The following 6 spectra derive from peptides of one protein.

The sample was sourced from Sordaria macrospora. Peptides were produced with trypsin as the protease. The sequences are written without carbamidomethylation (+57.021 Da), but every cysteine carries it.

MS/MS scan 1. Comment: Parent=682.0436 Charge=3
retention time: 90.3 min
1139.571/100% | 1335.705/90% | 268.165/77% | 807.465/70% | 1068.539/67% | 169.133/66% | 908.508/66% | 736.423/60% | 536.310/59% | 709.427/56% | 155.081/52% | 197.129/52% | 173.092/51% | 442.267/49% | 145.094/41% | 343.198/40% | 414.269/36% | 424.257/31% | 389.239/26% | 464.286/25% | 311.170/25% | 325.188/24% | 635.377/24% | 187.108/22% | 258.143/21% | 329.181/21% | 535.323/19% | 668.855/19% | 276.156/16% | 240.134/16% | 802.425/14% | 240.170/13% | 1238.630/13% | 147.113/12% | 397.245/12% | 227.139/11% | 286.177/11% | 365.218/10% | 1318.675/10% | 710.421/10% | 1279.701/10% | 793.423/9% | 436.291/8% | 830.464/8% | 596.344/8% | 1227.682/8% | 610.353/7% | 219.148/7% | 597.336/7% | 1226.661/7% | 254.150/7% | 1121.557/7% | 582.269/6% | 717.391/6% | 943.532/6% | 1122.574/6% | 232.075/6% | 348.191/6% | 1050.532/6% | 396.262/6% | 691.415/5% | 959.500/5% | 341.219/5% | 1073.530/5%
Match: TALGVPGLPVACTATVFLEK [confident]
Labelled peaks:
m/z 145.09: a2
m/z 147.11: y1
m/z 155.08: b2-18
m/z 169.13: internal VP-28
m/z 173.09: b2
m/z 197.13: internal VP
m/z 232.08: internal AC
m/z 254.15: internal GVP
m/z 258.14: y2-18
m/z 268.17: b3-18
m/z 276.16: y2
m/z 286.18: b3
m/z 311.17: internal GVPG
m/z 325.19: b4-18
m/z 341.22: internal ALGV
m/z 343.20: b4
m/z 348.19: internal TVF
m/z 365.22: internal PGLP
m/z 389.24: y3
m/z 414.27: a5
m/z 424.26: b5-18
m/z 442.27: b5
m/z 464.29: internal PGLPV
m/z 535.32: internal PGLPVA
m/z 536.31: y4
m/z 596.34: b7
m/z 635.38: y5
m/z 691.42: b8-18
m/z 709.43: b8
m/z 736.42: y6
m/z 793.42: y15-17^2
m/z 807.47: y7
m/z 908.51: y8
m/z 1050.53: y9-18
m/z 1068.54: y9
m/z 1121.56: y10-18
m/z 1139.57: y10
m/z 1238.63: y11
m/z 1318.68: y12-17
m/z 1335.71: y12

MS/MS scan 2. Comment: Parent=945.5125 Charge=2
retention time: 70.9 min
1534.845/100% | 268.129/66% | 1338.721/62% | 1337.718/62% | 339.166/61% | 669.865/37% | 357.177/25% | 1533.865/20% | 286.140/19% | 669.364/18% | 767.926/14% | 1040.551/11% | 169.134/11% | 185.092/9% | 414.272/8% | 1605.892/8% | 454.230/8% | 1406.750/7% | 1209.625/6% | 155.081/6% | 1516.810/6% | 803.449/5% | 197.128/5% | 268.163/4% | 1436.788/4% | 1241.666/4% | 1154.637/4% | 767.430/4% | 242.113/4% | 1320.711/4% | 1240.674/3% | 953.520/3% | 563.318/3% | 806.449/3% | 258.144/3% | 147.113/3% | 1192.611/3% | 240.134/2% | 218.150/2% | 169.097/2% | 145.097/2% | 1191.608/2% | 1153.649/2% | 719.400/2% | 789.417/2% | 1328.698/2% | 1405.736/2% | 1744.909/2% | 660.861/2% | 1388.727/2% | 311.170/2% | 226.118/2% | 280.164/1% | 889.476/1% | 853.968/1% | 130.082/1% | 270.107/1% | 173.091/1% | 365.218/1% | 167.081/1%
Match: (ac)-AATAPVPSLSFSRPTFAK [confident]
Labelled peaks:
m/z 145.10: internal AT-28
m/z 147.11: y1
m/z 155.08: internal AT-18
m/z 167.08: b2-18
m/z 169.10: internal AP
m/z 169.13: internal PV-28
m/z 173.09: internal AT
m/z 185.09: b2
m/z 197.13: internal PV
m/z 218.15: y2
m/z 258.14: a3
m/z 268.13: b3-18
m/z 286.14: b3
m/z 339.17: b4-18
m/z 357.18: b4
m/z 365.22: y3
m/z 454.23: b5
m/z 563.32: y5
m/z 669.36: y12^2
m/z 767.43: y14^2
m/z 789.42: y7-17
m/z 806.45: y7
m/z 953.52: y8
m/z 1040.55: y9
m/z 1240.67: y11
m/z 1337.72: y12
m/z 1338.72: y12 isotope
m/z 1406.75: b14-18
m/z 1436.79: y13
m/z 1516.81: y14-17

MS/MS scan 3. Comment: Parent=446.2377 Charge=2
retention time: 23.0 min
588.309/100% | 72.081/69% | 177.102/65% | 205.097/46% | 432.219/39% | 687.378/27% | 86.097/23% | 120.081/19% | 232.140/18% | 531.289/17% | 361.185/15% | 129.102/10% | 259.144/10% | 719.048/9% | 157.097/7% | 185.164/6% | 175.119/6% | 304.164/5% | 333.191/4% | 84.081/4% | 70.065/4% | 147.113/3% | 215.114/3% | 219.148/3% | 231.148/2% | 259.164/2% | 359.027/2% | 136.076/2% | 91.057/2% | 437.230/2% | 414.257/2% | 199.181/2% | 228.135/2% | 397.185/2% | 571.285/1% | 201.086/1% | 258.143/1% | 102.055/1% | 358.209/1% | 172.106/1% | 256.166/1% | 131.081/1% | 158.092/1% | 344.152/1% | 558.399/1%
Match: GFVGVAEGR [confident]
Labelled peaks:
m/z 72.08: imm(V)
m/z 102.06: imm(E)
m/z 120.08: imm(F)
m/z 129.10: internal VG-28
m/z 157.10: internal VG
m/z 158.09: y1-17
m/z 175.12: y1
m/z 177.10: a2
m/z 201.09: internal AE
m/z 205.10: b2
m/z 215.11: y2-17
m/z 228.14: internal GVA
m/z 232.14: y2
m/z 256.17: internal VGV
m/z 304.16: b3
m/z 333.19: a4
m/z 344.15: y3-17
m/z 361.19: b4
m/z 432.22: y4
m/z 437.23: p-18^2
m/z 531.29: b6
m/z 571.29: y6-17
m/z 588.31: y6
m/z 687.38: y7

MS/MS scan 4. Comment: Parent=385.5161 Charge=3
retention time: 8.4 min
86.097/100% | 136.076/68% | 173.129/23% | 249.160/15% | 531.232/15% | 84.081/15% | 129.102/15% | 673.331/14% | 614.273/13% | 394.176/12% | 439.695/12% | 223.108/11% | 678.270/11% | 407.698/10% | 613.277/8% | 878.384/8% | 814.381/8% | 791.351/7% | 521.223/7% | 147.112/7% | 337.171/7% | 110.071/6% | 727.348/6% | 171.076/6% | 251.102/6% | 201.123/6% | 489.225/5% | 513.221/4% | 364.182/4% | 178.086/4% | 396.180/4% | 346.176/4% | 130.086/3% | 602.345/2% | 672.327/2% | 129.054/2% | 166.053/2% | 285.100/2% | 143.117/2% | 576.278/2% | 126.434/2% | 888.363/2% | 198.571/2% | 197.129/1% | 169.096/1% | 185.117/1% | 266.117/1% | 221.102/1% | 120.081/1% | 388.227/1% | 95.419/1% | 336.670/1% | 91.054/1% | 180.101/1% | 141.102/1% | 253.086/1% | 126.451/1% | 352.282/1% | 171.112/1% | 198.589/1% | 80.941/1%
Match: IYSLM(ox)HSCK [confident]
Labelled peaks:
m/z 84.08: imm(K-17)
m/z 86.10: imm(L/I)
m/z 110.07: imm(H)
m/z 129.10: y1-18
m/z 130.09: y1-17
m/z 136.08: imm(Y)
m/z 147.11: y1
m/z 173.13: internal SL-28
m/z 201.12: internal SL
m/z 223.11: internal YS-28
m/z 249.16: a2
m/z 251.10: internal YS
m/z 266.12: y4^2
m/z 285.10: internal M(ox)H
m/z 346.18: b3-18
m/z 364.18: b3
m/z 394.18: y3
m/z 396.18: y6^2
m/z 407.70: y7-64^2
m/z 439.70: y7^2
m/z 489.23: y8-64^2
m/z 513.22: y4-18
m/z 521.22: y8^2
m/z 531.23: y4
m/z 614.27: y5-64
m/z 678.27: y5
m/z 727.35: y6-64
m/z 791.35: y6
m/z 814.38: y7-64
m/z 878.38: y7

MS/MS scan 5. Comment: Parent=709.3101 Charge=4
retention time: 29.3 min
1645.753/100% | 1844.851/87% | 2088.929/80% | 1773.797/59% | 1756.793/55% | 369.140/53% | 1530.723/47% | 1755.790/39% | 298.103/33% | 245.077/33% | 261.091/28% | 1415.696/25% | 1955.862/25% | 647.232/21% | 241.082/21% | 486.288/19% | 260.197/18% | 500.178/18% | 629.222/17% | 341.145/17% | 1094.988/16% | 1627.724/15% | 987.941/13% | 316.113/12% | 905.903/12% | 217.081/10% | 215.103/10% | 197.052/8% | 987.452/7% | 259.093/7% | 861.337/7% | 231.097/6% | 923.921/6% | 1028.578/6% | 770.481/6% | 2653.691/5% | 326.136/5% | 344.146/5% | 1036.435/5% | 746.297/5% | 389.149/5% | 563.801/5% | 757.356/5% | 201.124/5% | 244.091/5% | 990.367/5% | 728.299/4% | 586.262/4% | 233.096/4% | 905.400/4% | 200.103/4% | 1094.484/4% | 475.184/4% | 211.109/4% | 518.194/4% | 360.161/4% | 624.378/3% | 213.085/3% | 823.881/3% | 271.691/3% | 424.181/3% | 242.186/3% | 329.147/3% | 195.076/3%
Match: EEGAMEVDEAQDDEEEEERKPELK [confident]
Labelled peaks:
m/z 200.10: internal AQ
m/z 215.10: internal VD
m/z 217.08: internal DE-28
m/z 231.10: a2
m/z 233.10: internal ME-28
m/z 241.08: b2-18
m/z 242.19: y2-18
m/z 244.09: internal QD
m/z 245.08: internal DE
m/z 259.09: b2
m/z 260.20: y2
m/z 261.09: internal ME
m/z 298.10: b3-18
m/z 316.11: b3
m/z 326.14: internal EVD-18
m/z 329.15: internal EAQ
m/z 344.15: internal EVD
m/z 360.16: internal MEV
m/z 369.14: b4-18
m/z 389.15: internal EGAM
m/z 475.18: internal MEVD
m/z 486.29: y4
m/z 500.18: b5-18
m/z 518.19: b5
m/z 629.22: b6-18
m/z 647.23: b6
m/z 728.30: b7-18
m/z 746.30: b7
m/z 757.36: y12-17^2
m/z 770.48: y6
m/z 861.34: b8
m/z 987.45: y16^2
m/z 990.37: b9
m/z 1028.58: y8
m/z 1036.44: y17-17^2
m/z 1094.48: y18^2
m/z 1415.70: y11
m/z 1530.72: y12
m/z 1627.72: y13-18
m/z 1645.75: y13
m/z 1755.79: y14-18
m/z 1756.79: y14-17
m/z 1773.80: y14
m/z 1844.85: y15
m/z 1955.86: y16-18
m/z 2088.93: y17

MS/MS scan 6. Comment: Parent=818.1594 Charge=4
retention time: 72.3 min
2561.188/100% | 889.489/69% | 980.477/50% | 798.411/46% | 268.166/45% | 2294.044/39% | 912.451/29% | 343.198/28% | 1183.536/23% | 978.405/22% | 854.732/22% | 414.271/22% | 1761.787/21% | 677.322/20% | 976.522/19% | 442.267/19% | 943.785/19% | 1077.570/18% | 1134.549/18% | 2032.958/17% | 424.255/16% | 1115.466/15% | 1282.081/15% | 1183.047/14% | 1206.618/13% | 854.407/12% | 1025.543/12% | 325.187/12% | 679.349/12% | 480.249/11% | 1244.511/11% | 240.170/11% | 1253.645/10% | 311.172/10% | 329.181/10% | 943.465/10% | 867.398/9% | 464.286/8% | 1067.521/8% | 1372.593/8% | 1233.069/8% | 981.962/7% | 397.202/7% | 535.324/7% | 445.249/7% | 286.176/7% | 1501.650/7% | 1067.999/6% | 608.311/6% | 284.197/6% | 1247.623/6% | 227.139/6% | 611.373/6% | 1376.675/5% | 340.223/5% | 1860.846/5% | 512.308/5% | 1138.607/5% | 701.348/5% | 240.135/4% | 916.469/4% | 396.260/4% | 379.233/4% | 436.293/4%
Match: TALGVPGLPVACTATVFLEKEHGEDSGASAER [confident]
Labelled peaks:
m/z 268.17: b3-18
m/z 286.18: b3
m/z 311.17: internal GVPG
m/z 325.19: b4-18
m/z 343.20: b4
m/z 414.27: a5
m/z 424.26: b5-18
m/z 442.27: b5
m/z 464.29: internal PGLPV
m/z 535.32: internal PGLPVA
m/z 677.32: y7
m/z 854.41: y24^3
m/z 943.47: y27^3
m/z 978.41: y10
m/z 1067.52: y20^2
m/z 1115.47: y11
m/z 1183.05: y22^2
m/z 1244.51: y12
m/z 1372.59: y13
m/z 1501.65: y14
m/z 1761.79: y16
m/z 1860.85: y17
m/z 2032.96: y19
m/z 2294.04: y21
m/z 2561.19: y24
Likely also present: KVYM(ox)VDDIPGIETSPLAQAYAR/3 at m/z 818.42, with y5 608.31, y6 679.35, y8 889.49, y9 976.52, b8 980.48, y10 1077.57, b10 1134.55, y11 1206.62, b12 1376.68

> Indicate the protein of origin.
Ribosomal RNA-processing protein 43 (SMACR_02888, A0A8S8ZH46).

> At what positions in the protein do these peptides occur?
AATAPVPSLSFSRPTFAK (2-19), IYSLMHSCK (149-157), EEGAMEVDEAQDDEEEEERKPELK (176-199), TALGVPGLPVACTATVFLEK (256-275), TALGVPGLPVACTATVFLEKEHGEDSGASAER (256-287), GFVGVAEGR (340-348).

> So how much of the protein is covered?
Coverage 26% (92/357 residues).